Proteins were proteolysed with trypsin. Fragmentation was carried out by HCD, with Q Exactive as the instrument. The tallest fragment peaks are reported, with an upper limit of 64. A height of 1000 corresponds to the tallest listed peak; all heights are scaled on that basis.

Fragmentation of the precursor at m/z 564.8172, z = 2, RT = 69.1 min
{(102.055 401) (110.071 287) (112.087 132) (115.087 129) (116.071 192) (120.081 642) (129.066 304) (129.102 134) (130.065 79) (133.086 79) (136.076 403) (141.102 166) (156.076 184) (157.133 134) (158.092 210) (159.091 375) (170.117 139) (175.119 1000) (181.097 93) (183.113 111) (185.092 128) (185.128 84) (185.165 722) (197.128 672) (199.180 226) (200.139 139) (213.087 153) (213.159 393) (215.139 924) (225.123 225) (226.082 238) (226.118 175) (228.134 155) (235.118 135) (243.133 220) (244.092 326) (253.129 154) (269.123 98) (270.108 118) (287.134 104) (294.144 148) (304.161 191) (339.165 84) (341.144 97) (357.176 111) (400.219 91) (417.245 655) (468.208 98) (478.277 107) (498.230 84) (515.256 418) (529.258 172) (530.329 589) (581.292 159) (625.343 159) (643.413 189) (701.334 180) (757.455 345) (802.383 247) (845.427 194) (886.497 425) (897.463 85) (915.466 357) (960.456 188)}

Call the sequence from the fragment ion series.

Neutral precursor mass: 1127.620 Da, from m/z 564.8172 at charge 2+.

y ions read from the C-terminal end; the starting point is water plus a proton (19.018):
y1 175.119: +156.101 = R
y2 304.161: +129.042 = E
y3 417.245: +113.084 = L/I
y4 530.329: +113.084 = L/I
y5 643.413: +113.084 = L/I
y6 757.455: +114.042 = N
y7 886.497: +129.042 = E
The gap from the last y ion to the whole peptide (MH+) is 242.13, which corresponds to a gap that may be E + L/I, or K + N (this step gives no order)

Reading, N- to C-terminus: [242.13 Da]ENLLLER (unresolved stretches are given as masses). L is written for L/I.

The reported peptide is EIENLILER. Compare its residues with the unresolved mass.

242.13 Da is EI, whose residues add up to 242.127.
The whole peptide comes to 1127.619 Da, against 1127.620 measured.

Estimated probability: 99%
Assignments: a1+ = 102.055; imm(R-NH3) = 112.087; y1-NH3+ = 158.092; y1+ = 175.119; a2+ = 215.139; b2-H2O+ = 225.123; b2+ = 243.133; y2-NH3+ = 287.134; y2+ = 304.161; int IEN-H2O = 339.165; int IEN = 357.176; y3-NH3+ = 400.219; y3+ = 417.245; b4-H2O+ = 468.208; y4+ = 530.329; b5-H2O+ = 581.292; y5+ = 643.413; y6+ = 757.455; y7+ = 886.497